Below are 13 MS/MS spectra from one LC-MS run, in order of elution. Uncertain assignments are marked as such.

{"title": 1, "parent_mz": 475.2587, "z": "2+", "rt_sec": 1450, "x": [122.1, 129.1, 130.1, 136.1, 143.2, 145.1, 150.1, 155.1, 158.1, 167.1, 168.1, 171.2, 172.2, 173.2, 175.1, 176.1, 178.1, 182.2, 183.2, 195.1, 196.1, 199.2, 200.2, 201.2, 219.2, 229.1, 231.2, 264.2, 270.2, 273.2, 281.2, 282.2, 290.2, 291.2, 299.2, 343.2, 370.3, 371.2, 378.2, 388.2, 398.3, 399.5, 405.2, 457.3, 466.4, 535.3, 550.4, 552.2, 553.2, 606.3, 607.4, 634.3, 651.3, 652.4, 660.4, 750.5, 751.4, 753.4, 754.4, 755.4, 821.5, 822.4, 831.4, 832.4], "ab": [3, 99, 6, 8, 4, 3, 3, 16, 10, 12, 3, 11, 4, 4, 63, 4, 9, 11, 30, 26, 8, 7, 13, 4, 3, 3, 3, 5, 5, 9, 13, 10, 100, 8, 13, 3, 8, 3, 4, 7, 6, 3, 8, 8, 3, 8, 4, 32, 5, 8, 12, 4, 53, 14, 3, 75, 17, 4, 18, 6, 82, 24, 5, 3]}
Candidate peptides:
1. KAVVFDDR | very high, 99%
PTMs: none
Precursor mass error: -0.0 ppm
Bond coverage: 7 of 7
Neutral mass: 948.503 Da
Order not shown by the fragments: none
Peak identities:
175.1 → y1
290.2 → y2
405.2 → y3
552.2 → y4
651.3 → y5
750.5 → y6
821.5 → y7
200.2 → b2
299.2 → b3
398.3 → b4
660.4 → b6
158.1 → y1-NH3
535.3 → y4-NH3
634.3 → y5-NH3
182.2 → b2-H2O
183.2 → b2-NH3
281.2 → b3-H2O
370.3 → a4
273.2 → y2-NH3 or b5++
553.2 → y4 M+1
652.4 → y5 M+1
751.4 → y6 M+1
822.4 → y7 M+1

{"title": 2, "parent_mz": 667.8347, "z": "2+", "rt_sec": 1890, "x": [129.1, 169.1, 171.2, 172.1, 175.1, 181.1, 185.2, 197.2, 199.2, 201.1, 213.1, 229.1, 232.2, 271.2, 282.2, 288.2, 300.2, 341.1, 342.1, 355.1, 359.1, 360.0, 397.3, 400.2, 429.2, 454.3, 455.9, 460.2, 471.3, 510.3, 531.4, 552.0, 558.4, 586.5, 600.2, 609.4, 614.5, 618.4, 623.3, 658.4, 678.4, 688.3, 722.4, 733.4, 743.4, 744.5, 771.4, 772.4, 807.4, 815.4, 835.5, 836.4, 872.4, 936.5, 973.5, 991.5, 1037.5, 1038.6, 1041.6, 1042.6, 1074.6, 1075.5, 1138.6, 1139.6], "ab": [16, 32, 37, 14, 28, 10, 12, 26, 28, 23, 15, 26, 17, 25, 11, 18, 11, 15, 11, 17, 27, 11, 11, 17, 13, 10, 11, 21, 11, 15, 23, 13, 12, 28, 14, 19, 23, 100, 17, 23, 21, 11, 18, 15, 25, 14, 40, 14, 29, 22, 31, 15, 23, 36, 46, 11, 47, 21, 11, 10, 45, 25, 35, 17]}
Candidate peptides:
1. VPTTEEM[Oxidation]ATALR | very high, 99%
PTMs: oxidation on M7
Precursor mass error: +0.1 ppm
Bond coverage: 10 of 11
Neutral mass: 1333.655 Da
Order not shown by the fragments: T9-A10
Peak identities:
175.1 → y1
288.2 → y2
460.2 → y4
531.4 → y5
678.4 → y6
807.4 → y7
936.5 → y8
1037.5 → y9
1138.6 → y10
618.4 → y11++
197.2 → b2
271.2 → y2-NH3
510.3 → b5-H2O
169.1 → a2
1038.6 → y9 M+1
1139.6 → y10 M+1

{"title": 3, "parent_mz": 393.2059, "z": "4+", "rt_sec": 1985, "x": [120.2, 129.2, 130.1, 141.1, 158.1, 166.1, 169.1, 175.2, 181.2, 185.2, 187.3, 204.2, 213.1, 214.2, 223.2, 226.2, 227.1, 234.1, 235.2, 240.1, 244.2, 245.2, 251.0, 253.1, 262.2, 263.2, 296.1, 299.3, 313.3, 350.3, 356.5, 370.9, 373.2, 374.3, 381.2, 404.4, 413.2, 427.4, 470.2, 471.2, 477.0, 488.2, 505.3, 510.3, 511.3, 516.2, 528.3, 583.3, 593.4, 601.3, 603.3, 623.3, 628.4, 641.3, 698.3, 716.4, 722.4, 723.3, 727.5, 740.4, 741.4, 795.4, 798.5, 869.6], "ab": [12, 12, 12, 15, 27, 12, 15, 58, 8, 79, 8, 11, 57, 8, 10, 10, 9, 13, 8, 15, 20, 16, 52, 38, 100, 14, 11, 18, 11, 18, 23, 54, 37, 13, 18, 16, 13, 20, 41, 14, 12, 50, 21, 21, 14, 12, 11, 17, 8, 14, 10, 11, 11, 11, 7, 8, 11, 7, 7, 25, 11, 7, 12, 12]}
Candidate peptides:
1. VLHDKFPDLNESR | very high, 99%
PTMs: none
Precursor mass error: -0.1 ppm
Bond coverage: 8 of 12
Neutral mass: 1568.794 Da
Order not shown by the fragments: V1-L2, D4-K5, P7-D8, N10-E11
Peak identities:
175.2 → y1
262.2 → y2
505.3 → y4
253.1 → y4++
213.1 → b2
350.3 → b3
593.4 → b5
740.4 → b6
370.9 → b6++
477.0 → b8++
698.3 → b12++
158.1 → y1-NH3
373.2 → y3-H2O
488.2 → y4-NH3
601.3 → y5-NH3
716.4 → y6-NH3
722.4 → b6-H2O
185.2 → a2
120.2 → F immonium
374.3 → y3-H2O M+1
741.4 → b6 M+1

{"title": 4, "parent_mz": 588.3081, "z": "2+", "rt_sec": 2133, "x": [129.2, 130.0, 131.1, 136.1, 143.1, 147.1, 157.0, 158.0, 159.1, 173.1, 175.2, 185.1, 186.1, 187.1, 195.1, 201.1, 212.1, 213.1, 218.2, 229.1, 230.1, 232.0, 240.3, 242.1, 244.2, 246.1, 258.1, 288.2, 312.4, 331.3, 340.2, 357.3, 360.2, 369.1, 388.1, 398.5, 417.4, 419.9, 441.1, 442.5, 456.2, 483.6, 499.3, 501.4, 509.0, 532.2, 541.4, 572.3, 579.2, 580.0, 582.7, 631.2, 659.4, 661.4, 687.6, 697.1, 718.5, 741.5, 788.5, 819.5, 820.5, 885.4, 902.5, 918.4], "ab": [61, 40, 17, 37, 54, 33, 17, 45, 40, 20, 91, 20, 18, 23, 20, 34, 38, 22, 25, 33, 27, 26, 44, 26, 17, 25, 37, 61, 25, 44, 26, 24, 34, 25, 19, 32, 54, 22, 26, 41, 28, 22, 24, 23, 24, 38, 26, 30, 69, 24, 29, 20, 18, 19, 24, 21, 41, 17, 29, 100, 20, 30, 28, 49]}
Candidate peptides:
1. AAMNTDAAVLAK | very high, 99%
PTMs: none
Precursor mass error: +0.0 ppm
Bond coverage: 9 of 11
Neutral mass: 1174.602 Da
Order not shown by the fragments: A8-V9
Peak identities:
147.1 → y1
218.2 → y2
331.3 → y3
501.4 → y5
572.3 → y6
687.6 → y7
788.5 → y8
902.5 → y9
143.1 → b2
388.1 → b4
129.2 → y1-H2O
246.1 → a3
579.2 → precursor-H2O++

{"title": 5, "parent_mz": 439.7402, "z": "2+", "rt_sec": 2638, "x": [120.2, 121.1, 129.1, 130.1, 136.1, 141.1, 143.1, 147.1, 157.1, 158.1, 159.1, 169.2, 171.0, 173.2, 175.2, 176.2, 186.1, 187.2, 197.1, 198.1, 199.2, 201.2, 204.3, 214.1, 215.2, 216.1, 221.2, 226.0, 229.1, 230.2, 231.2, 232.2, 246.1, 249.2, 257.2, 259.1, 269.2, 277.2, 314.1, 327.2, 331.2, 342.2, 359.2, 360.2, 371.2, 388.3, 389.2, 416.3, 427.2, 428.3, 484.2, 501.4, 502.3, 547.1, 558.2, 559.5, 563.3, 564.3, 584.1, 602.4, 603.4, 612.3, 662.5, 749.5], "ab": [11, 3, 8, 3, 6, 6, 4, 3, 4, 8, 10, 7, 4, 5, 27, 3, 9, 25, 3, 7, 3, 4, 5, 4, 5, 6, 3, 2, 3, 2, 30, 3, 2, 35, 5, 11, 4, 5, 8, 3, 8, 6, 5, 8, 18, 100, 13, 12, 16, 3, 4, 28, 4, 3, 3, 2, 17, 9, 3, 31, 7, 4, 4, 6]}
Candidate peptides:
1. EFTIGGVR | very high, 99%
PTMs: none
Precursor mass error: +0.1 ppm
Bond coverage: 6 of 7
Neutral mass: 877.466 Da
Order not shown by the fragments: G6-V7
Peak identities:
175.2 → y1
331.2 → y3
388.3 → y4
501.4 → y5
602.4 → y6
749.5 → y7
277.2 → b2
158.1 → y1-NH3
257.2 → y2-NH3
371.2 → y4-NH3
259.1 → b2-H2O
360.2 → b3-H2O
249.2 → a2
120.2 → F immonium
389.2 → y4 M+1
502.3 → y5 M+1
603.4 → y6 M+1

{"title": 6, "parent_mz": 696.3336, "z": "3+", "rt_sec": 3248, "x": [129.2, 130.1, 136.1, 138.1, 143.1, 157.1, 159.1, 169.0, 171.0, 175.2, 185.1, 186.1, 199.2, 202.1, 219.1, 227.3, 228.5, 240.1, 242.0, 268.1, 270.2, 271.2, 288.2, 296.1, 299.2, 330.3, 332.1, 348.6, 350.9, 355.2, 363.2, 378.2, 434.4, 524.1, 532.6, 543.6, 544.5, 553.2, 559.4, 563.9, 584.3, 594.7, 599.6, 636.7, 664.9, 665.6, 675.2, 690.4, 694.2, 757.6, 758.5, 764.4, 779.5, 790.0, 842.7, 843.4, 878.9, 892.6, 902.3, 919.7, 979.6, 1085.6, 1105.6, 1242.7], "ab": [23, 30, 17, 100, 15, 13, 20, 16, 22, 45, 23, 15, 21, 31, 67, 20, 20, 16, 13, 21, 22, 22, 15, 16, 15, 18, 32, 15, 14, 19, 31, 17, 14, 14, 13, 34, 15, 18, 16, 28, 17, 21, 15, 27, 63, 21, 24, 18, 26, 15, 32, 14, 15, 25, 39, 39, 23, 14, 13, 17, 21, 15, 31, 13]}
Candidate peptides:
1. AM[Oxidation]IAAGVAGSHWEDQLASEK | very high, 99%
PTMs: oxidation on M2
Precursor mass error: +0.0 ppm
Bond coverage: 11 of 19
Neutral mass: 2085.979 Da
Order not shown by the fragments: A1-M2, A5-A8, E13-D14, Q15-L16, S18-K20
Peak identities:
363.2 → y3
434.4 → y4
675.2 → y6
919.7 → y8
1105.6 → y9
553.2 → y9++
1242.7 → y10
665.6 → y11++
694.2 → y12++
843.4 → y16++
219.1 → b2
332.1 → b3
758.5 → b9
130.1 → y1-NH3
902.3 → y8-NH3
690.4 → precursor-H2O+++
159.1 → W immonium

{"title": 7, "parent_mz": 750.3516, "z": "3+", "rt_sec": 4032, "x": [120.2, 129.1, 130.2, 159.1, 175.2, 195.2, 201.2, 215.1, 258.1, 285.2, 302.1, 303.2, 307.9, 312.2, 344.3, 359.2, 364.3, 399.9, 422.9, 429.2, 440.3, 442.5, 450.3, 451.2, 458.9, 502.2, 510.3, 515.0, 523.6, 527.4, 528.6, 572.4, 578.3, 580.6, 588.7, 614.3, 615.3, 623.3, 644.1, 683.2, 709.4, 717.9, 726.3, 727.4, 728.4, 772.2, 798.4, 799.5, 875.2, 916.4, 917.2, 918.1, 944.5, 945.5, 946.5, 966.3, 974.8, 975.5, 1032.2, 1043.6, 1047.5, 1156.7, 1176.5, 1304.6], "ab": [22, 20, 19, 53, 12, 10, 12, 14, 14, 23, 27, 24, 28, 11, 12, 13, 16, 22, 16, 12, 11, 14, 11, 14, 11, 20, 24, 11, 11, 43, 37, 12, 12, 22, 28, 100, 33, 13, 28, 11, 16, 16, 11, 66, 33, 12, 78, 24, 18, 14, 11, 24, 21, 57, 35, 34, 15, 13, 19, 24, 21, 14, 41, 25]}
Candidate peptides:
1. WDISREEMEQFALSSHQR | very high, 99%
PTMs: none
Precursor mass error: -0.1 ppm
Bond coverage: 15 of 17
Neutral mass: 2248.033 Da
Order not shown by the fragments: R5-E7
Peak identities:
175.2 → y1
303.2 → y2
440.3 → y3
527.4 → y4
614.3 → y5
307.9 → y5++
727.4 → y6
364.3 → y6++
798.4 → y7
399.9 → y7++
945.5 → y8
918.1 → y15++
974.8 → y16++
1032.2 → y17++
302.1 → b2
502.2 → b4
916.4 → b7
458.9 → b7++
1047.5 → b8
1176.5 → b9
588.7 → b9++
1304.6 → b10
726.3 → b11++
285.2 → y2-H2O
510.3 → y4-NH3
709.4 → y6-H2O
120.2 → F immonium
159.1 → W immonium
615.3 → y5 M+1
728.4 → y6 M+1
799.5 → y7 M+1
946.5 → y8 M+1

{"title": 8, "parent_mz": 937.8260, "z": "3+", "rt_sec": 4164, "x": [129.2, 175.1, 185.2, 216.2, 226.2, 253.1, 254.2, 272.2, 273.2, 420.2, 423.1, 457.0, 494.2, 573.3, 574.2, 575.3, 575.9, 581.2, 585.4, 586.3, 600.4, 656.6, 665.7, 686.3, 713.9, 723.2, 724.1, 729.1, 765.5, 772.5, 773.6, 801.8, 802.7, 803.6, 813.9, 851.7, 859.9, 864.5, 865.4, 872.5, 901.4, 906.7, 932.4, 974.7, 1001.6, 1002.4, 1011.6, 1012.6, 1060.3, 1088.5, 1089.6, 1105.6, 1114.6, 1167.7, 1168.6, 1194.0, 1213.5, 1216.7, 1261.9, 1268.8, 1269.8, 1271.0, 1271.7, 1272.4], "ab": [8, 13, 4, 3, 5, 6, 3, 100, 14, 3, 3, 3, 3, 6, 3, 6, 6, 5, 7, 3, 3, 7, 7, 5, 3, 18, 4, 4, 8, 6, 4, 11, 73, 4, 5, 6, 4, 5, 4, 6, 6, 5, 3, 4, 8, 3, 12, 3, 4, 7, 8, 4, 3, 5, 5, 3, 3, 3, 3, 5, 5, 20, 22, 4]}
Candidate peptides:
1. LRDTVTGEESKLDVTGVFVAIGHDPR | very high, 99%
PTMs: none
Precursor mass error: -0.0 ppm
Bond coverage: 17 of 25
Neutral mass: 2810.456 Da
Order not shown by the fragments: L1-R2, D3-V5, G7-E8, L12-D13, A20-I21, G22-D24
Peak identities:
175.1 → y1
272.2 → y2
581.2 → y5
765.5 → y7
864.5 → y8
1011.6 → y9
1167.7 → y11
1268.8 → y12
1271.7 → y24++
585.4 → b5
686.3 → b6
872.5 → b8
1001.6 → b9
1088.5 → b10
1216.7 → b11
723.2 → b13++
772.5 → b14++
851.7 → b16++
974.7 → b18++
1271.0 → b24++
586.3 → b5 M+1
1002.4 → b9 M+1
1012.6 → y9 M+1
1269.8 → y12 M+1

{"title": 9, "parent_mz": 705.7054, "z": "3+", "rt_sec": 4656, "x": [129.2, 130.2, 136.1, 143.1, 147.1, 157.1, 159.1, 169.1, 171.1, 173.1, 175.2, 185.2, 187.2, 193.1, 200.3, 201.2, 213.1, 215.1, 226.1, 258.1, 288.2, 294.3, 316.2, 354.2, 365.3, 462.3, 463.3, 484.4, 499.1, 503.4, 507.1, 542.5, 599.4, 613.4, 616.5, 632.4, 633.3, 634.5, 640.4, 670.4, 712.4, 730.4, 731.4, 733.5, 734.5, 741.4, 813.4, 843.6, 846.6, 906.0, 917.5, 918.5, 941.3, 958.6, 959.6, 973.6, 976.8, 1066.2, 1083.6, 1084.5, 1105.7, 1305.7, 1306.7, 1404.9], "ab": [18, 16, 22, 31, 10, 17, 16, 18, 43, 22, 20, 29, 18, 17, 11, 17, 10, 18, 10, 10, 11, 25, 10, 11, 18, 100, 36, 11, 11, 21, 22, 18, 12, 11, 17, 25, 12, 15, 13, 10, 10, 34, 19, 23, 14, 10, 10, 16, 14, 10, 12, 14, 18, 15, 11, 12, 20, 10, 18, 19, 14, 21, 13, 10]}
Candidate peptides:
1. VAAGM[Oxidation]GAHVTVFDLNINTLR | very high, 99%
PTMs: oxidation on M5
Precursor mass error: +0.1 ppm
Bond coverage: 11 of 19
Neutral mass: 2114.094 Da
Order not shown by the fragments: V1-A2, A3-H8, T10-V11, N17-T18
Peak identities:
175.2 → y1
288.2 → y2
503.4 → y4
616.5 → y5
730.4 → y6
843.6 → y7
958.6 → y8
1105.7 → y9
1305.7 → y11
1404.9 → y12
171.1 → b2
157.1 → y1-H2O
599.4 → y5-NH3
712.4 → y6-H2O
741.4 → b15-H2O++
143.1 → a2
731.4 → y6 M+1
959.6 → y8 M+1
1306.7 → y11 M+1

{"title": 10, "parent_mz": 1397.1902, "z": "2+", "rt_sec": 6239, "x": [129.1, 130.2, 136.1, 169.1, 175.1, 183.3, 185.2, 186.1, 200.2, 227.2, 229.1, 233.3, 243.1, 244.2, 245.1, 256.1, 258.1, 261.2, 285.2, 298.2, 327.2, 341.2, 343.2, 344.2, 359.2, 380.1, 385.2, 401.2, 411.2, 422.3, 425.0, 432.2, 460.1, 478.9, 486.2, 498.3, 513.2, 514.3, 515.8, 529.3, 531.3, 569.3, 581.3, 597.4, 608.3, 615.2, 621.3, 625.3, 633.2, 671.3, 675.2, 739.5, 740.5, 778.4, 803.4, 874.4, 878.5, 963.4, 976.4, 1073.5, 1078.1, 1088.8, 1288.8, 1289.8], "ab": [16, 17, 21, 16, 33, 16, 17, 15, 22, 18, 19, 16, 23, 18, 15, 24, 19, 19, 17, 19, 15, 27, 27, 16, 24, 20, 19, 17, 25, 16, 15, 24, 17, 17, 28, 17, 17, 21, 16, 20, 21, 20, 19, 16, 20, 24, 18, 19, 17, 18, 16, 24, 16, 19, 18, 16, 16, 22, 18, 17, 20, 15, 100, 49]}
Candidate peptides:
1. ANVPASMVEYVIM[Oxidation]GQVLTAGAGQM[Oxidation]PAR | moderate, 75%
2. ANVPASM[Oxidation]VEYVIMGQVLTAGAGQM[Oxidation]PAR | very low, 15%
Neutral mass: 2792.366 Da
Peak identities (first sequence):
175.1 → y1
343.2 → y3
675.2 → y6
803.4 → y8
874.4 → y9
285.2 → b3
671.3 → b7
229.1 → y2-NH3
169.1 → b2-NH3
136.1 → Y immonium

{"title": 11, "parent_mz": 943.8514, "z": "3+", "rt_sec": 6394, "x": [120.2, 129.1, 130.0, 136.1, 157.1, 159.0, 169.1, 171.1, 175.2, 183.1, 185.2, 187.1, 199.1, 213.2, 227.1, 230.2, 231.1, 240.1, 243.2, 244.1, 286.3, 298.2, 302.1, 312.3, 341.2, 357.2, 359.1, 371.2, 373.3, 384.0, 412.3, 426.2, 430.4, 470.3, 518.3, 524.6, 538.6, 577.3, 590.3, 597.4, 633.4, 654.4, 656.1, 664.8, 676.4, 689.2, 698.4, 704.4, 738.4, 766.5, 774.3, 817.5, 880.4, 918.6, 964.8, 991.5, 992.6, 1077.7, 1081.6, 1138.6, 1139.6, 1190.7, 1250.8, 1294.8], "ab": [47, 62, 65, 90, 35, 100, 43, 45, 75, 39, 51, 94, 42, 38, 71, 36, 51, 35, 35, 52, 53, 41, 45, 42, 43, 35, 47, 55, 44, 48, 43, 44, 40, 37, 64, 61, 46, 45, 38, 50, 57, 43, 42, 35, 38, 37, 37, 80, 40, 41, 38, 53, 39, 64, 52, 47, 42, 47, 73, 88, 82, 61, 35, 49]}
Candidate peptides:
1. SVVPPSPKPVLSYLAGVGYTLADLTER | very high, 99%
PTMs: none
Precursor mass error: -0.0 ppm
Bond coverage: 11 of 26
Neutral mass: 2828.532 Da
Order not shown by the fragments: S1-V2, V3-Y13, L14-A15, G16-V17, L24-E26
Peak identities:
175.2 → y1
518.3 → y4
633.4 → y5
704.4 → y6
817.5 → y7
918.6 → y8
1081.6 → y9
1138.6 → y10
1294.8 → y12
187.1 → b2
676.4 → b13++
136.1 → Y immonium

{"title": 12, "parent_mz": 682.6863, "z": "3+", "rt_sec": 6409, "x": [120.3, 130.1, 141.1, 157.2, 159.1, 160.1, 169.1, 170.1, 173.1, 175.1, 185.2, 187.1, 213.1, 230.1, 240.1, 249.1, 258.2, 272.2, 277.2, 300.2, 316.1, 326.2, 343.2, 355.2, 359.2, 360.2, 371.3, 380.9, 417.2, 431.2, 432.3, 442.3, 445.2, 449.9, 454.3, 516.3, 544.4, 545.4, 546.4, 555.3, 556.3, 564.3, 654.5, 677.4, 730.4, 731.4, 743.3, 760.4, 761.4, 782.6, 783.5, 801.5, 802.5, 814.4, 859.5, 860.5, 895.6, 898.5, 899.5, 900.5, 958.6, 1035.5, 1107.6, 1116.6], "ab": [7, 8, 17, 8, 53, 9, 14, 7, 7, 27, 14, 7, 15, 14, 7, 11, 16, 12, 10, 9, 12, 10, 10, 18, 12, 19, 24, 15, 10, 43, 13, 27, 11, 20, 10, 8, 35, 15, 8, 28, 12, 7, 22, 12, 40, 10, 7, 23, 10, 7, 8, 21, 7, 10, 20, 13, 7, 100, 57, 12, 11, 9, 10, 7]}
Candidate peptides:
1. WETFLTQELPAWLAANR | very high, 99%
PTMs: none
Precursor mass error: +0.0 ppm
Bond coverage: 12 of 16
Neutral mass: 2045.037 Da
Order not shown by the fragments: W1-E2, T6-E8, A15-N16
Peak identities:
175.1 → y1
360.2 → y3
431.2 → y4
544.4 → y5
730.4 → y6
801.5 → y7
898.5 → y8
449.9 → y8++
316.1 → b2
417.2 → b3
564.3 → b4
677.4 → b5
1035.5 → b8
157.2 → y1-H2O
272.2 → y2-NH3
343.2 → y3-NH3
760.4 → b6-H2O
120.3 → F immonium
159.1 → W immonium
432.3 → y4 M+1
545.4 → y5 M+1
731.4 → y6 M+1
761.4 → b6-H2O M+1
802.5 → y7 M+1
899.5 → y8 M+1

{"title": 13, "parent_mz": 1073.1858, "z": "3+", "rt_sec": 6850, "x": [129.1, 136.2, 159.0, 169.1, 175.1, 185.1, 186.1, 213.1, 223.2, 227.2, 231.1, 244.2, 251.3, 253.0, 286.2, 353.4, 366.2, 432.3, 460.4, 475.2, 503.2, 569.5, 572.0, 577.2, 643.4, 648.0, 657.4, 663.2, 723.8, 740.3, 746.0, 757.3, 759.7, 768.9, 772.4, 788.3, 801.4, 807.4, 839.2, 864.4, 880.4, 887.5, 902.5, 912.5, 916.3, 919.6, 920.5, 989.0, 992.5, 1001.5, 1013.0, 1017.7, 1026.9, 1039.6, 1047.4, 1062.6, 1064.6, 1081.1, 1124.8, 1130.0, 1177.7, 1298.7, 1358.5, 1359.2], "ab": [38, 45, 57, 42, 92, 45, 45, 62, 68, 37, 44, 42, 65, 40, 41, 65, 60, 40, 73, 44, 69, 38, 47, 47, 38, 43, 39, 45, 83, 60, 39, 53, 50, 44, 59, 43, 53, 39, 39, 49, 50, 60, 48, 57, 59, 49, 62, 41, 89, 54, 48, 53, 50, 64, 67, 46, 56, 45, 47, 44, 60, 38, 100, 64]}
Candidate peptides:
1. HIDHPSEVVQVGDEVTVEVLDVDMDRER | high, 90%
PTMs: none
Precursor mass error: -0.0 ppm
Bond coverage: 8 of 27
Neutral mass: 3216.536 Da
Order not shown by the fragments: H1-D3, P5-Q10, D13-D21, V22-D25, R26-E27
Peak identities:
175.1 → y1
460.4 → y3
920.5 → y7
989.0 → y17++
1358.5 → y24++
366.2 → b3
503.2 → b4
572.0 → b10++
1298.7 → b12
223.2 → a2

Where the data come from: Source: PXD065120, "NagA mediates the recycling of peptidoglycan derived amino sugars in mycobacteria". Biological source: Mycolicibacterium smegmatis. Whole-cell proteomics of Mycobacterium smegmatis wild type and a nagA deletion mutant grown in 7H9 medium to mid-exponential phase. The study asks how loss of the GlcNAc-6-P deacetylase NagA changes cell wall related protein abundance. Sample details: material: whole cells; medium: Middlebrook 7H9; time: mid-exponential phase (OD600 0.8); genotype: wild type. Peptides were generated by digestion with trypsin. Instrument of acquisition: Orbitrap Fusion. MS2 resolution: low (0.5 m/z tolerance).